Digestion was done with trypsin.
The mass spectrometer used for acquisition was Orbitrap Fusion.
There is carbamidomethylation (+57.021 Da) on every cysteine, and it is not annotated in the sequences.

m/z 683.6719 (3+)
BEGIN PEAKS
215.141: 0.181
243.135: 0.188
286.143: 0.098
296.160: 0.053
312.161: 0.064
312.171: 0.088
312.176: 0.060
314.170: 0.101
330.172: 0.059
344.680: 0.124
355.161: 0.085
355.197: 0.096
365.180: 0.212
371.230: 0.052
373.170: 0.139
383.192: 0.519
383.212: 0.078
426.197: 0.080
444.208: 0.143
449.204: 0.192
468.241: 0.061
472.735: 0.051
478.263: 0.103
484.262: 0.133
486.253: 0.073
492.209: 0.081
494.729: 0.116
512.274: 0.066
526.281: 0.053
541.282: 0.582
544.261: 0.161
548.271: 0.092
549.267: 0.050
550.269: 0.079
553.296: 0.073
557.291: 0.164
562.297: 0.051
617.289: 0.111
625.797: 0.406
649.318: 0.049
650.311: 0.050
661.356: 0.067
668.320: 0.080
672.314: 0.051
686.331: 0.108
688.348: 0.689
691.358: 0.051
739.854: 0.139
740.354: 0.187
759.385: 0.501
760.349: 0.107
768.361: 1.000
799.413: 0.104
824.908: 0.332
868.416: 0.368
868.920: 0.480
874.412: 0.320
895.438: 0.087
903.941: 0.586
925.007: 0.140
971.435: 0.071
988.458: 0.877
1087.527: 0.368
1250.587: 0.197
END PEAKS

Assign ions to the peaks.
312.176 (y2 +HR), 383.212 (y3 +A), 484.262 (y4 +T), 541.282 (y5 +G), 688.348 (y6 +F), 344.680 (y6^2), 759.385 (y7 +A), 874.412 (y8 +D), 988.458 (y9 +N), 494.729 (y9^2), 1087.527 (y10 +V), 544.261 (y10^2), 1250.587 (y11 +Y), 625.797 (y11^2), 739.854 (y13^2 +DI), 768.361 (y14^2 +G), 824.908 (y15^2 +L), 868.416 (y16^2 +S), 903.941 (y17^2 +A), 243.135 (b2 +EL), 314.170 (b3 +A), 686.331 (b7), 799.413 (b8 +I), 971.435 (y9-NH3), 617.289 (y11-NH3^2), 895.438 (y17-NH3^2), 296.160 (b3-H2O), 383.192 (b4-H2O), 553.296 (b6-H2O), 668.320 (b7-H2O), 215.141 (a2), 373.170 (int SLGD), 449.204 (int GDIY), 492.209 (int YVND), 740.354 (y13^2+i), 868.920 (y16^2+i)

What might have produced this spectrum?
ELASLGDIYVNDAFGTAHR (confidence 99%)

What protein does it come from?
Phosphoglycerate kinase (pgk, A0AAC9CYZ8, Flavobacterium anhuiense), residues 131 to 149.

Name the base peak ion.
At m/z 768.361 the ion is y14^2, which denotes the last 14 residues (GDIYVNDAFGTAHR), charge 2+.